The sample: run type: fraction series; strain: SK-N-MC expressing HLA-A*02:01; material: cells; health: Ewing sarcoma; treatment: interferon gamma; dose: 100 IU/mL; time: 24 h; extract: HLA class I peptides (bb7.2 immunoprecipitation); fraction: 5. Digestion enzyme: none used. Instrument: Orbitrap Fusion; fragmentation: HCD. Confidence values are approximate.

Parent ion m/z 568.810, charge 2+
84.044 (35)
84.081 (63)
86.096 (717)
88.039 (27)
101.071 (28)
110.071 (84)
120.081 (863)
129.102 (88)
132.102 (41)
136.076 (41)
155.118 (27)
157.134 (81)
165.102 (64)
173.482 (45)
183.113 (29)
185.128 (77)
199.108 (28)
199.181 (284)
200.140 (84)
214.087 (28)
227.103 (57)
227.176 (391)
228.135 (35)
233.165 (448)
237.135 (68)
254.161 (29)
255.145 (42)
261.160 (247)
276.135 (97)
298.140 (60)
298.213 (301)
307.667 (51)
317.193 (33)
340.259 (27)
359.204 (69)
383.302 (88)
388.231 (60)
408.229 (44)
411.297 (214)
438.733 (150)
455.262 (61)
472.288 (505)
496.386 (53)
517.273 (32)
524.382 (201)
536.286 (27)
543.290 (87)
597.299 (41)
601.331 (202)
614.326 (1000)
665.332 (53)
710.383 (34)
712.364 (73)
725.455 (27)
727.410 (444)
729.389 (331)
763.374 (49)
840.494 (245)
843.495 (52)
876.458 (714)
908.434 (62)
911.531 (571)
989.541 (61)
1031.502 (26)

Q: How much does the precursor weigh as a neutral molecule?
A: 1135.605 Da, which is the difference m/z − 1.00728 multiplied by 2.

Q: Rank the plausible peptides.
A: FLFQEPRSI (confidence 99%)

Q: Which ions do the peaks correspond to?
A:
mz,ion
84.04,Imm-E-H2O
86.10,Imm-L/I
101.07,Imm-Q
120.08,Imm-F
132.10,y1
199.11,int(EP-CO)
227.10,int(EP)
228.14,y4-NH3++
233.17,a2
254.16,int(PR)
261.16,b2
276.14,int(FQ)
408.23,b3
438.73,y7++
455.26,y4-NH3
472.29,y4
536.29,b4
601.33,y5
665.33,b5
712.36,y6-NH3
729.39,y6
876.46,y7
989.54,y8
Probably mixed in: LLAILPEAARA, 2+, precursor 569.35. Ions: b2 227.18, b3 298.21, y3 317.19, y4 388.23, b4 411.30, y5 517.27, b5 524.38, y6 614.33, y7 727.41, y8 840.49, y9 911.53